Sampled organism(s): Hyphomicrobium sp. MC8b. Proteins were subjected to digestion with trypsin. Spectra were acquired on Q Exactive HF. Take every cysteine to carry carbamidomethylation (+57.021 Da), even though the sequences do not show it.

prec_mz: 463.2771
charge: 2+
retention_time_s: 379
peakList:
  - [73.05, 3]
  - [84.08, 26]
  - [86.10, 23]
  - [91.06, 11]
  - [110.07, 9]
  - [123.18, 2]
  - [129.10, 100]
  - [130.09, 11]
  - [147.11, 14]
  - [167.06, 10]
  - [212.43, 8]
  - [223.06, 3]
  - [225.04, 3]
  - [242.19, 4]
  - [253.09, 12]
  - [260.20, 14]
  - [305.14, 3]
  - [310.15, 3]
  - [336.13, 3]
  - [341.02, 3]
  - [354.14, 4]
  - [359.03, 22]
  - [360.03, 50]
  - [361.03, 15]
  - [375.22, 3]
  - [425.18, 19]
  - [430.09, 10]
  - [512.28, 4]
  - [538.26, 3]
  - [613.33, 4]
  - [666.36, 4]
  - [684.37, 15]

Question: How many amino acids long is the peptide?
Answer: Length: 8 residues.

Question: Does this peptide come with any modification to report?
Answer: No, none to report.

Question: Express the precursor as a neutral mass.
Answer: Evaluating 2 × (m/z − 1.00728) gives 924.540 Da.

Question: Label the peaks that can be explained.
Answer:
147.11,y1+ +K
260.20,y2+ +L
375.22,y3+ +D
512.28,y4+ +H
613.33,y5+ +T
684.37,y6+ +A
242.19,b2+ +LK
666.36,b6+
129.10,y1-H2O+
130.09,y1-NH3+
310.15,int(ATH)
336.13,int(THD-H2O)
354.14,int(THD)
425.18,int(ATHD)
84.08,imm K-NH3
86.10,imm L/I
110.07,imm H

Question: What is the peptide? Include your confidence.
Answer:
1) LKATHDLK - almost certain, 99%

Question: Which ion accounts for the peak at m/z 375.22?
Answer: The ion observed at m/z 375.22 is y3+. It represents the last 3 residues (DLK), charge 1+.

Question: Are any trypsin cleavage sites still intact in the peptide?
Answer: 1 altogether: after K2.

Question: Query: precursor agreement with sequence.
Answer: The theoretical m/z is 463.2769, which gives an error of +0.4 ppm.

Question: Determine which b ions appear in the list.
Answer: b2 and b6.